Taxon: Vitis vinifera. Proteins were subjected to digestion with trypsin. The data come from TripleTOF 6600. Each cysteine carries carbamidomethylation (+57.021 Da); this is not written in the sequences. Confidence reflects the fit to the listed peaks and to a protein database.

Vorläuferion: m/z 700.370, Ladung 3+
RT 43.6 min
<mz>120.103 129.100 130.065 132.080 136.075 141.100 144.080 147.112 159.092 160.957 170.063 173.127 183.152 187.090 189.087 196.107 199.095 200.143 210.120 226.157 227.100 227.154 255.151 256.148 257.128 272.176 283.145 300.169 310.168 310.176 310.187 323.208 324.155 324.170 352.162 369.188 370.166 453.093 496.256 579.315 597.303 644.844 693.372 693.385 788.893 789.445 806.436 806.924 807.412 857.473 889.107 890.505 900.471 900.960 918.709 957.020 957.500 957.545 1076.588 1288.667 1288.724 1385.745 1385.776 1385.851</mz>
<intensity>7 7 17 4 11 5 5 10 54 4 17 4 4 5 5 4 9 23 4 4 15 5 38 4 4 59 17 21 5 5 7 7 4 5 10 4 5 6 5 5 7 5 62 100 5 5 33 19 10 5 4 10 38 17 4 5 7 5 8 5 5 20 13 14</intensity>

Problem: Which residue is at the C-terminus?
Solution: The residue is lysine (K).

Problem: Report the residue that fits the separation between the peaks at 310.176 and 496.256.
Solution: The gap is 186.080, which matches tryptophan (W), residue mass 186.079.

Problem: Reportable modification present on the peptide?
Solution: No modification to report.

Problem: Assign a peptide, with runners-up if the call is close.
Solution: WLSTPEPPKQQPLTWYK
Chance of being right: 99%

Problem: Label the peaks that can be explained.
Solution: {"129.100": "y1-H2O", "136.075": "immonium Y", "147.112": "y1", "159.092": "immonium W", "189.087": "ST internal", "226.157": "PK internal", "227.100": "PE internal", "257.128": "QQ internal", "272.176": "a2", "300.169": "b2", "310.176": "y2", "323.208": "PPK internal", "324.155": "PEP internal", "369.188": "b3-H2O", "496.256": "y3", "579.315": "y4-H2O", "597.303": "y4", "644.844": "y10++", "693.372": "y5-NH3", "693.385": "y11++", "789.445": "y6-H2O", "806.436": "y13++", "806.924": "y13++ isotope", "807.412": "y6", "900.471": "y15++", "900.960": "y15++ isotope", "957.020": "y16++", "1288.724": "y10", "1385.745": "y11"}